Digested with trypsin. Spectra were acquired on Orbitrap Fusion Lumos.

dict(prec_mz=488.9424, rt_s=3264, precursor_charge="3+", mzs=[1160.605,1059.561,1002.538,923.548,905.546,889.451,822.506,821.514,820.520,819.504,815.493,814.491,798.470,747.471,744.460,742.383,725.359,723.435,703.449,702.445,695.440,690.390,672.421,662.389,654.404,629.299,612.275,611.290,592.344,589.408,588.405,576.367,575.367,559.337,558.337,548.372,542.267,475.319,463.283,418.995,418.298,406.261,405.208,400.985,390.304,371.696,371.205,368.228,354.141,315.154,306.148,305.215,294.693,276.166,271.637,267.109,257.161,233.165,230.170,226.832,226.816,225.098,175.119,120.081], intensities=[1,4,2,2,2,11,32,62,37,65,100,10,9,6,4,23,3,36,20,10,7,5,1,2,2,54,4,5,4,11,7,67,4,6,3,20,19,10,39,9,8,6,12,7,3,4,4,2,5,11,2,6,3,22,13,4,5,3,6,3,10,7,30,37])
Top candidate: [TMTpro]-TGLFLSHETR
Conf.: almost certain
Competing matches: -
Modified residues: a TMTpro tag on the N-terminus
Monoisotopic mass: 1463.8057 Da
Mass error: -0.2 ppm
Intensity explained: 49%
Identified fragments:
* 576.367 = b3
* 629.299 = y5
* 463.283 = b2
* 120.081 = immonium F
* 723.435 = b4
* 175.119 = y1
* 742.383 = y6
* 276.166 = y2
* 548.372 = a3
* 542.267 = y4
* 271.637 = y4^2+
* 405.208 = y3
* 315.154 = y5^2+
* 889.451 = y7
* 225.098 = int(SH)
* 695.440 = a4
* 406.261 = b1
* 305.215 = cleaved tag
* 354.141 = int(SHE)
* 611.290 = y5-H2O
* 1059.561 = y9
* 371.696 = y6^2+
* 612.275 = y5-NH3
* 267.109 = int(HE)
* 725.359 = y6-NH3
* 1002.538 = y8
* 923.548 = b6
* 306.148 = y5-H2O^2+
* 905.546 = b6-H2O